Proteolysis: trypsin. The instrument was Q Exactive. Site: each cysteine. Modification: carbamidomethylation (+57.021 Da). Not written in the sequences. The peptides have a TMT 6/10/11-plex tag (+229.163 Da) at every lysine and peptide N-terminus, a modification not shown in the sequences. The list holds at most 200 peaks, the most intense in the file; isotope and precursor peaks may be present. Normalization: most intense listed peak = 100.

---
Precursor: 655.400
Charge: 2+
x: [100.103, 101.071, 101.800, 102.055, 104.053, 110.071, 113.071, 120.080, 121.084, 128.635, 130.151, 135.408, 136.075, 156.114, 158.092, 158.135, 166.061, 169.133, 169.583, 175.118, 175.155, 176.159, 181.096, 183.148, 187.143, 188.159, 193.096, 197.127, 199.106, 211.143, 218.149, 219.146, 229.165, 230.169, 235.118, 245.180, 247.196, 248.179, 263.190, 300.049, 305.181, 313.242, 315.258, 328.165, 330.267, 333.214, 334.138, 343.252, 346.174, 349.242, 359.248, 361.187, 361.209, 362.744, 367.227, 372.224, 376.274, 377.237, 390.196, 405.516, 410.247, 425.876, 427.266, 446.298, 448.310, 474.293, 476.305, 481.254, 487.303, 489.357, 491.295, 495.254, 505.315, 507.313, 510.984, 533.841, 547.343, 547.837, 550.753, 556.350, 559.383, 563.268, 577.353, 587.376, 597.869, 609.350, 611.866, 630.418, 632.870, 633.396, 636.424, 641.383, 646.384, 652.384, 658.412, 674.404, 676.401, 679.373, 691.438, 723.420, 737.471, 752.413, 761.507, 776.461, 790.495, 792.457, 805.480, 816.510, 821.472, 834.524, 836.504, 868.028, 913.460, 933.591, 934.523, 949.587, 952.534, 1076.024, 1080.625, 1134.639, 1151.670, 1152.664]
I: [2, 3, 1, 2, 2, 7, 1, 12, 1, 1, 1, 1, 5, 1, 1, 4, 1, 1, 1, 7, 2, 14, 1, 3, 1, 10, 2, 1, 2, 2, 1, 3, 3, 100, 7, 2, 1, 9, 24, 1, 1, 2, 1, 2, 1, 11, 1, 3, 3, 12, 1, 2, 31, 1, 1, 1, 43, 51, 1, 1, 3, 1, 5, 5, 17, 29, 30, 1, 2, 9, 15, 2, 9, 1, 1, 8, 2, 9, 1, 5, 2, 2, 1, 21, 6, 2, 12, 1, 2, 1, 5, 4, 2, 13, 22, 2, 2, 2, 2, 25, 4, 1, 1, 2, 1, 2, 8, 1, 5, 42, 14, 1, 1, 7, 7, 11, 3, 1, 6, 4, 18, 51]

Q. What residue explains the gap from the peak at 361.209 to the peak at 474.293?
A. The gap amounts to 113.084; the matching residue is leucine or isoleucine (L/I) at residue mass 113.084.

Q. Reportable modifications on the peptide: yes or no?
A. None.

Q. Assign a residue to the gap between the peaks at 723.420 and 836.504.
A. The step is 113.084; leucine or isoleucine (L/I) has residue mass 113.084 and matches it.

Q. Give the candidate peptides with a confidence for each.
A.
- MLLAFEK (0.99)

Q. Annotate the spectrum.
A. 102.06 imm E, 104.05 imm M, 120.08 imm F, 121.08 imm F+i, 230.17 cleaved tag, 333.21 a1, 359.25 y1-NH3, 361.21 b1, 376.27 y1, 410.25 y5-NH3(2+), 446.30 a2, 474.29 b2, 487.30 y2-H2O, 505.32 y2, 559.38 a3, 587.38 b3, 630.42 a4, 652.38 y3, 658.41 b4, 723.42 y4, 805.48 b5, 836.50 y5, 934.52 b6, 949.59 y6

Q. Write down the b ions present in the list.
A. b1, b2, b3, b4, b5 and b6.

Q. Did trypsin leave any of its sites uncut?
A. Zero.

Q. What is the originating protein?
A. Beta-catenin-like protein 1 (NEMVEDRAFT_v1g186817, A7S818), residues 77 to 83.